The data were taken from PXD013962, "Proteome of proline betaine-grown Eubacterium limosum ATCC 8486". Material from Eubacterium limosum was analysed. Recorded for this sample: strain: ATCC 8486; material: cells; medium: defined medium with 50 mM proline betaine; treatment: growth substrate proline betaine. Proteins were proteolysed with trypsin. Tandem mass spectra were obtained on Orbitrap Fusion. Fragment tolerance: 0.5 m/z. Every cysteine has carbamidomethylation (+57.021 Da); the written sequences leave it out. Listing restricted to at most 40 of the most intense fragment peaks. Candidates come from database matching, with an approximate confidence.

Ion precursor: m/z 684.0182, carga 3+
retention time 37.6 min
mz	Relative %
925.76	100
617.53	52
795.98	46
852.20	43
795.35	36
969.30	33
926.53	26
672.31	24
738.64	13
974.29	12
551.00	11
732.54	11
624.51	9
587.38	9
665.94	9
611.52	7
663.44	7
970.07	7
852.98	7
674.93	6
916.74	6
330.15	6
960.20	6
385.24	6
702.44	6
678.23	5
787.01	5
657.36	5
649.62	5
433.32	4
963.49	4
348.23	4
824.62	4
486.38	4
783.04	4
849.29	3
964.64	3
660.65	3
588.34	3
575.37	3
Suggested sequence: LSFLNDLFHGGFDTTPLR
P(correct): 99%
Next best: none close
Mods: none
Formula: C95H140N24O27
Backbone bonds with an ion: 12 of 17
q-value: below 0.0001
Order not fixed by the main ion series: D6-L7, G10-F12, P16-R18
Peak identities:
925.76	y16++
617.53	y16+++
852.20	y15++
795.35	y14++
969.30	y17++
738.64	y13++
551.00	y10++
732.54	b13++
624.51	y11++
587.38	y5
665.94	b12-H2O++
674.93	b12++
330.15	b3-H2O
385.24	y3
702.44	y6
678.23	precursor-H2O+++
963.49	y9
348.23	b3
486.38	y4
783.04	b14++
964.64	y9 isotope
588.34	y5 isotope
575.37	b5